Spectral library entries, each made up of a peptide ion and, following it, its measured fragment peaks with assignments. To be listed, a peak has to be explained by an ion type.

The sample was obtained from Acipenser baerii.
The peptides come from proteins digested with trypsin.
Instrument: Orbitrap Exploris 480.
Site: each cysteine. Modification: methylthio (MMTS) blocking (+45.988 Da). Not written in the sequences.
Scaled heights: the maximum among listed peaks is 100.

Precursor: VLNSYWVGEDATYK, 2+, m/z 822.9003
(136.076, 32) Y immonium; (147.111, 24) y1; (159.091, 11) W immonium; (185.165, 47) a2; (202.083, 12) internal-NS; (213.160, 34) b2; (228.134, 12) internal-LN; (310.176, 14) y2
(315.166, 6) internal-LNS; (327.202, 12) b3; (365.145, 13) internal-NSY; (482.262, 17) y4; (597.285, 14) y5; (783.352, 100) y7; (882.415, 76) y8; (1068.501, 90) y9
(1231.565, 32) y10; (1318.589, 27) y11; (1432.640, 23) y12
Reliability: 99%

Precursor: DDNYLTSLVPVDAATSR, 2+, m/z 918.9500
(136.076, 4) Y immonium; (175.119, 3) y1; (213.161, 1) internal-LV; (215.138, 2) internal-LT; (231.061, 4) b2; (250.119, 3) internal-NY-28; (278.113, 2) internal-NY; (317.111, 2) a3
(327.092, 2) b3-18; (345.105, 18) b3; (391.197, 2) internal-NYL; (393.141, 2) internal-DNY; (480.172, 10) a4; (508.167, 15) b4; (621.251, 6) b5; (722.299, 3) b6
(791.317, 4) b7-18; (816.421, 100) y8; (904.403, 5) b8-18; (915.490, 44) y9; (1028.574, 17) y10; (1115.607, 31) y11; (1216.653, 55) y12; (1329.738, 19) y13
Reliability: 99%

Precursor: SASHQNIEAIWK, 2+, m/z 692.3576
(101.071, 37) Q immonium; (147.112, 48) y1; (159.090, 96) W immonium; (304.130, 12) b6-18^2+; (316.167, 15) y2-17; (333.195, 100) y2; (355.172, 15) a4; (365.158, 8) b4-18
(383.169, 17) b4; (434.208, 10) b8^2+; (446.278, 10) y3; (511.227, 25) b5; (517.315, 12) y4; (867.396, 38) b8; (921.414, 19) b9-17; (938.424, 85) b9
(1001.539, 29) y8; (1051.514, 54) b10; (1225.629, 26) y10
Reliability: 99%

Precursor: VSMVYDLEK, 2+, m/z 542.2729
(104.053, 18) M immonium; (130.084, 12) y1-17; (136.075, 100) Y immonium; (147.112, 25) y1; (159.110, 33) a2; (187.108, 18) b2; (258.145, 11) y2-18; (276.156, 8) y2
(378.167, 5) internal-VYD; (392.185, 4) internal-YDL; (504.268, 9) y4; (667.327, 26) y5; (766.398, 20) y6; (897.446, 13) y7; (984.483, 27) y8
Reliability: 99%